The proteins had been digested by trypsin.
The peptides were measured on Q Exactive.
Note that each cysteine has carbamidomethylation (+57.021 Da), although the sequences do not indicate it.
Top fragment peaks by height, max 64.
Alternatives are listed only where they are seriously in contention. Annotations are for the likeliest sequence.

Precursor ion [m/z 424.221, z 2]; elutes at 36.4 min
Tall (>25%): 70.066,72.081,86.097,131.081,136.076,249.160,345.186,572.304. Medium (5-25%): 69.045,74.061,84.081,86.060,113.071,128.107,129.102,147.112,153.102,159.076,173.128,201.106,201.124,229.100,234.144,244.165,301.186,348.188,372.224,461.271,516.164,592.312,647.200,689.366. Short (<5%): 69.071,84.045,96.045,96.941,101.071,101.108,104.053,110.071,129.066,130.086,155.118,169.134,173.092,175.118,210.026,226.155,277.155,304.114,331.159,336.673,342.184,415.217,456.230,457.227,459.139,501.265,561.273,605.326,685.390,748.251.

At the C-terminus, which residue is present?
Lysine, K.

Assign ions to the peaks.
y(1) 147.112; y(2) 234.144; y(3) 348.188; y(4) 461.271; y(5) 592.312; y(6) 689.366; y(6)++ 345.186; b(2) 159.076; y(1)-H2O 129.102; y(1)-NH3 130.086; y(3)-NH3 331.159; y(6)-NH3++ 336.673; a(2) 131.081; p-H2O++ 415.217; internal-PM-CO 201.106; internal-PM 229.100; internal-PML 342.184; internal-PMLN 456.230; immonium P 70.066; immonium T 74.061; immonium K-NH3 84.081; immonium L/I 86.097; immonium K 101.108; immonium M 104.053

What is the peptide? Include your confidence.
GTPMLNSK
Chance of being right: 99%

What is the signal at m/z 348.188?
m/z 348.188 is labelled y(3), which refers to the last 3 residues (NSK), charge 1+.